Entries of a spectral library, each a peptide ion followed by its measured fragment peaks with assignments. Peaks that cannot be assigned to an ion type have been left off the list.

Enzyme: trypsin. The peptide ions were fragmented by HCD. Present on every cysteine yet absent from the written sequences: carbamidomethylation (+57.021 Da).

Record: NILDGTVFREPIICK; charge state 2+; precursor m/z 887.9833
147.113 10 y1
200.139 100 a2
228.134 60 b2
289.133 9 y2-H2O
307.143 61 y2
341.220 10 b3
420.228 14 y3
660.361 17 y11++
1145.599 19 b10
1319.711 17 y11
1355.741 31 b12
1434.741 18 y12
1435.750 27 y12 iso1
1468.805 37 b13
Chance of being right: 99%

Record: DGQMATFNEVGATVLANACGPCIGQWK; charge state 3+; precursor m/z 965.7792
147.113 10 y1
173.055 10 b2
186.087 20 int GQ
201.122 9 int TV
244.093 30 int NE
283.104 10 b3-H2O
299.172 8 int LAN
301.114 90 b3
333.192 36 y2
432.157 18 b4
486.172 8 b5-NH3
503.193 21 b5
518.273 92 y4
586.230 17 b6-H2O
604.241 11 b6
631.357 20 y5
733.305 9 b7-H2O
888.442 54 y7
945.460 100 y8
977.374 9 b9-NH3
994.401 22 b9
1075.463 9 b10-H2O
1076.451 11 b10-NH3
1093.469 9 b10
1105.496 75 y9
1176.534 40 y10
1290.567 66 y11
1305.552 19 b13-NH3
1361.620 42 y12
1474.683 34 y13
Chance of being right: 99%

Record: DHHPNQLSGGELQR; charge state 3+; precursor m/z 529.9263
145.059 2 int SG
175.119 16 y1
187.072 2 int GE
212.102 4 int PN
235.119 2 int HP
242.150 3 int QL
253.093 16 b2
286.150 3 y2-NH3
301.128 16 b5++
303.178 2 y2
340.162 9 int PNQ
356.646 3 b6-NH3++
365.156 39 b6++
372.141 20 b3-H2O
390.150 34 b3
416.262 17 y3
545.303 3 y4
601.247 15 b5
602.330 17 y5
659.346 59 y6
729.301 27 b6
746.376 100 y7
842.393 3 b7
859.455 17 y8
Chance of being right: 99%

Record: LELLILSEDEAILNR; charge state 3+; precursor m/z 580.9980
158.092 2 y1-NH3
173.128 2 int LS-CO
175.119 21 y1
183.113 2 int LS-H2O
189.087 8 int SE-CO
199.071 7 int SE-H2O
199.180 23 int LL-CO
201.123 8 int LS
215.139 28 a2
217.081 16 int SE
227.066 6 int ED-H2O
227.175 32 int LL
243.134 60 b2
245.076 20 int ED
272.135 15 y2-NH3
289.162 29 y2
316.114 9 int DEA
332.108 14 int SED
338.208 5 b3-H2O
340.258 15 int LLI
356.218 69 b3
385.219 9 y3-NH3
402.246 100 y3
441.306 16 a4
445.196 6 int LSED
451.291 5 b4-H2O
453.345 2 int LLIL
461.152 2 int SEDE
469.302 50 b4
498.305 5 y4-NH3
515.330 78 y4
586.366 87 y5
695.474 6 b6
697.400 8 y6-H2O
715.410 29 y6
812.432 5 y7-H2O
830.436 41 y7
941.467 6 y8-H2O
959.479 13 y8
1028.505 3 y9-H2O
1046.506 27 y9
1159.598 9 y10
Chance of being right: 99%